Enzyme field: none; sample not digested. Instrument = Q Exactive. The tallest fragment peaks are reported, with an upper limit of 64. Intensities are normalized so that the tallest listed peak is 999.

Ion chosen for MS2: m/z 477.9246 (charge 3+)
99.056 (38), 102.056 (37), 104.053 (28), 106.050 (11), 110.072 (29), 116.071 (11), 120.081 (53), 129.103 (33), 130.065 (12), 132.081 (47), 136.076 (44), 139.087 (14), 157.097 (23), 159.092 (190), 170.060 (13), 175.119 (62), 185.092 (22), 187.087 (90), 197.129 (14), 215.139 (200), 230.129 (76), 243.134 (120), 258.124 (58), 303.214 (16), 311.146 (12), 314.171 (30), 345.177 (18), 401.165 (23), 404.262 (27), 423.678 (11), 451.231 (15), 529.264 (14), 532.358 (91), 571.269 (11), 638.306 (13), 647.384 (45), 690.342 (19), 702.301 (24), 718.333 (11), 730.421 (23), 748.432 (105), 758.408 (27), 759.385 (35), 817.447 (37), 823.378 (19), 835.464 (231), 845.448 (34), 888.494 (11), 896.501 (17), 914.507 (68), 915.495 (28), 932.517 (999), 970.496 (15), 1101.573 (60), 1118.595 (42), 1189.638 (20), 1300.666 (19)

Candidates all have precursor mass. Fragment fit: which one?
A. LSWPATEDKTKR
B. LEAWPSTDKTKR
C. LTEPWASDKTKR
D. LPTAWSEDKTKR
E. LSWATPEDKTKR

B (LEAWPSTDKTKR). b and y ion matches: 5 for A, 12 for B, 6 for C, 5 for D and 5 for E.

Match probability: 0.99
Matched peaks: 102.056 E immonium, 157.097 internal-PS-CO, 159.092 W immonium, 175.119 y1, 185.092 internal-PS, 215.139 a2, 230.129 internal-AW-CO, 243.134 b2, 258.124 internal-AW, 303.214 y2, 314.171 b3, 345.177 internal-TDK, 401.165 internal-PSTD, 404.262 y3, 529.264 internal-PSTDK, 532.358 y4, 647.384 y5, 730.421 y6-H2O, 748.432 y6, 817.447 y7-H2O, 835.464 y7, 914.507 y8-H2O, 915.495 y8-NH3, 932.517 y8, 1101.573 y9-NH3, 1118.595 y9, 1189.638 y10, 1300.666 y11-H2O